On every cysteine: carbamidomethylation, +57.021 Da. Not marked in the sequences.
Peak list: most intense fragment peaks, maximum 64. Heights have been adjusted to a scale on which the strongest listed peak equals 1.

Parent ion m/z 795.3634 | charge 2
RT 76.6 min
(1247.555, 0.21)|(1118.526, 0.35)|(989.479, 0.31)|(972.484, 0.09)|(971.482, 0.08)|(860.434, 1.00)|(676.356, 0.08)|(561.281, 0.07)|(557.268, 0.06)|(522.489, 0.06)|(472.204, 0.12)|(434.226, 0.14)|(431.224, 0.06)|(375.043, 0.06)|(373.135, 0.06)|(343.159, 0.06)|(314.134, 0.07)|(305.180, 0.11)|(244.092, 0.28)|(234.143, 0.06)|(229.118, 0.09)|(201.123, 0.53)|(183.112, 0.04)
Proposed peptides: {"DLNEEEPSEIEASK": "confident"}
Mass error: +1.1 ppm; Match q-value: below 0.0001; Order not fixed by the main ion series: D1-L2, P7-S8, E9-I10, S13-K14
Fragment annotation:
m/z 201.123: a2
m/z 229.118: b2
m/z 234.143: y2
m/z 244.092: int(NE)
m/z 305.180: y3
m/z 314.134: int(EPS)
m/z 343.159: b3
m/z 373.135: int(NEE)
m/z 434.226: y4
m/z 472.204: b4
m/z 676.356: y6
m/z 860.434: y8
m/z 971.482: y9-18
m/z 972.484: y9-18 isotope
m/z 989.479: y9
m/z 1118.526: y10
m/z 1247.555: y11

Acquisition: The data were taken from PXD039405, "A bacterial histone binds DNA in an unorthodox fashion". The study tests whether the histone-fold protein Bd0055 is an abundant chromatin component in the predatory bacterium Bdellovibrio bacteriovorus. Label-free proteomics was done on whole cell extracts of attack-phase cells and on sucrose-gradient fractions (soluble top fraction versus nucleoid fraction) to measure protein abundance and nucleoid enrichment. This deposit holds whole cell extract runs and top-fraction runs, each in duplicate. Sample details: organism: Bdellovibrio bacteriovorus; material: cells; extract: whole cell extract; method: Q Exactive, HCD, 120 min gradient. Enzyme used for proteolysis: trypsin. Method used for fragmentation: HCD.